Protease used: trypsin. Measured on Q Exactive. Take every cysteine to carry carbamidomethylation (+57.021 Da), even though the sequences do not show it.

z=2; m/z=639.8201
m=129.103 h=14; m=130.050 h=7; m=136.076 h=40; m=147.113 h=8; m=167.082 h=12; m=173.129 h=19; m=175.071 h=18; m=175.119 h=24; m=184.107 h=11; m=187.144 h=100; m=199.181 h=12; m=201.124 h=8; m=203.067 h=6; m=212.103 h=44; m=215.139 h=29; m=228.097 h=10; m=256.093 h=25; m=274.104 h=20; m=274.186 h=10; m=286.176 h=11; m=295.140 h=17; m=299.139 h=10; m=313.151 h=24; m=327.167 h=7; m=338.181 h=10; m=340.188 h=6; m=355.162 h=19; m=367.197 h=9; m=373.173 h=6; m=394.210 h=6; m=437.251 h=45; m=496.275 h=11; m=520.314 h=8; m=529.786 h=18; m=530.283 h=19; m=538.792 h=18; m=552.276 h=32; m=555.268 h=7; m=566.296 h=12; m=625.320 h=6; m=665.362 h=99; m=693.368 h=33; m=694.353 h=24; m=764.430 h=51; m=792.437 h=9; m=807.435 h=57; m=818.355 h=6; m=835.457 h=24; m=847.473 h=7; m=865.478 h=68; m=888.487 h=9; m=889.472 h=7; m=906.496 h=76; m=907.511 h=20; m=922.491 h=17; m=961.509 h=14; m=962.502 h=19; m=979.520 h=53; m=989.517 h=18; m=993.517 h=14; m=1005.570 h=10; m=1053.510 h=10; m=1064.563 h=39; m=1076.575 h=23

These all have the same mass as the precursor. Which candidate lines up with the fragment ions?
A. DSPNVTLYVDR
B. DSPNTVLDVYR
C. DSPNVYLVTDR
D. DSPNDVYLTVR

The answer is B.

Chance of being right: 99%
Peak annotations:
136.08 imm(Y)
175.07 a(2)
175.12 y(1)
203.07 b(2)
295.14 int(PNT-H2O)
313.15 int(PNT)
338.18 y(2)
437.25 y(3)
529.79 y(9)-H2O++
530.28 y(9)-H2O++ M+1
538.79 y(9)++
552.28 y(4)
665.36 y(5)
764.43 y(6)
847.47 y(7)-H2O
865.48 y(7)
961.51 y(8)-H2O
962.50 y(8)-NH3
979.52 y(8)
1076.58 y(9)
Probably co-isolated: DGTVVLQYEVR, charge 2, m/z 639.84; its peaks: b(3) 274.10, y(2) 274.19, b(4) 373.17, y(4) 566.30, y(5) 694.35, y(6) 807.44, y(8) 1005.57